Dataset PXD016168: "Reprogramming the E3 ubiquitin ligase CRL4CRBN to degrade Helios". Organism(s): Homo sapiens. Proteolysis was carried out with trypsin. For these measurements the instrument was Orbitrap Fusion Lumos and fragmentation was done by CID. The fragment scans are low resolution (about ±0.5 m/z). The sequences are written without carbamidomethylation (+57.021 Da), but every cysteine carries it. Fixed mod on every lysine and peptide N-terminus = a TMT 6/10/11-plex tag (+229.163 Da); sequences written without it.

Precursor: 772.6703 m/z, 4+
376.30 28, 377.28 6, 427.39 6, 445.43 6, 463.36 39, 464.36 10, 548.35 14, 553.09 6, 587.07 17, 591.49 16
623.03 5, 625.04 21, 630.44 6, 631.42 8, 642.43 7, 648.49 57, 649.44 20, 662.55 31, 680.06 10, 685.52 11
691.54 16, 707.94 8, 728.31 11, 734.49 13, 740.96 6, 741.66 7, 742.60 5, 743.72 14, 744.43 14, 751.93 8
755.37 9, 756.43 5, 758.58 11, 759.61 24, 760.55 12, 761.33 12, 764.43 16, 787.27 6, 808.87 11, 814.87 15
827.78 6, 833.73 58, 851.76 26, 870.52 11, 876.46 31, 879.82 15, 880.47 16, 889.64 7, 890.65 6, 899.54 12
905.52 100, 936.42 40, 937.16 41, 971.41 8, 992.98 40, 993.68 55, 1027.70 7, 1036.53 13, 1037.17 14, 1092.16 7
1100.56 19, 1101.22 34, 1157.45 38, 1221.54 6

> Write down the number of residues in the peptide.
Its length is 24 residues.

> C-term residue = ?
Lysine (K)

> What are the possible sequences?
SQGLSQLYHNQSQGLLSQLQGQSK
Match probability: 0.99

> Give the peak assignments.
* 376.30 = y1
* 377.28 = y1 iso1
* 427.39 = b2-H2O
* 463.36 = y2
* 464.36 = y2 iso1
* 553.09 = y8++
* 591.49 = y3
* 630.44 = y4-H2O
* 631.42 = y4-NH3
* 648.49 = y4
* 649.44 = y4 iso1
* 743.72 = b11++
* 758.58 = y12++ or y5-H2O
* 787.27 = b12++
* 870.52 = b14-H2O++
* 879.82 = b14++
* 889.64 = y6
* 936.42 = b15++
* 992.98 = b16++
* 1036.53 = b17++
* 1100.56 = b18++

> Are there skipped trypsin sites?
No site was missed.

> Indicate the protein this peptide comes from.
Eukaryotic translation initiation factor 4 gamma 2 (EIF4G2, P78344), residues 432 to 455.